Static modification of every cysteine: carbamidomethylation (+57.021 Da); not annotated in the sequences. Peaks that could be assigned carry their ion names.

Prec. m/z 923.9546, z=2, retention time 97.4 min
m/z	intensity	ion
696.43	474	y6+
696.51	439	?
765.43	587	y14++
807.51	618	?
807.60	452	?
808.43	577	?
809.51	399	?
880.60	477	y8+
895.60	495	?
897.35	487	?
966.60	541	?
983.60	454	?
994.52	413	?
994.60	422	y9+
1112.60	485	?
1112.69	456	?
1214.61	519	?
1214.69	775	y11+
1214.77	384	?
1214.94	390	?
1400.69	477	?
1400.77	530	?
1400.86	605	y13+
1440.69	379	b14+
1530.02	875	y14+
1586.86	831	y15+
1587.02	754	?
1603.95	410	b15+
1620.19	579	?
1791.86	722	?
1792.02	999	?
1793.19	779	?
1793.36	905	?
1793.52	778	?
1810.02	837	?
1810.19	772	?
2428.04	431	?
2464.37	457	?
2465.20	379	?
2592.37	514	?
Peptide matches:
1. FIGEGEGYNALAAFYPK - 99%
Modifications: none | Formula: C88H123N19O25 | Matched intensity: 26% | Cleavages seen: 9 of 16 | Source protein: Signal recognition particle protein (ffh, A0AAE2JTB3) | Neutral mass: 1845.895 Da | Residues the ladder does not order: F1-I2, G5-E6, G7-Y8, A10-L11, A12-F14, P16-K17

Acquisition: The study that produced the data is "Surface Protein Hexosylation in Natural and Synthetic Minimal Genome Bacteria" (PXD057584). The study's record names Mycoplasmoides genitalium G37 and Mycoplasma mycoides subsp. capri str. GM12. Recorded for this sample: strain: JCVI-Syn3A; material: membrane-enriched cell fraction; genotype: synthetic minimal genome; medium: SP4 medium with 3 mg/mL maltose; time: stationary phase; extract: trypsin/Lys-C digest, C18 cleanup. Cleavage enzyme: trypsin. The instrument was LTQ Orbitrap Velos Pro. Fragment tolerance: 0.5 m/z.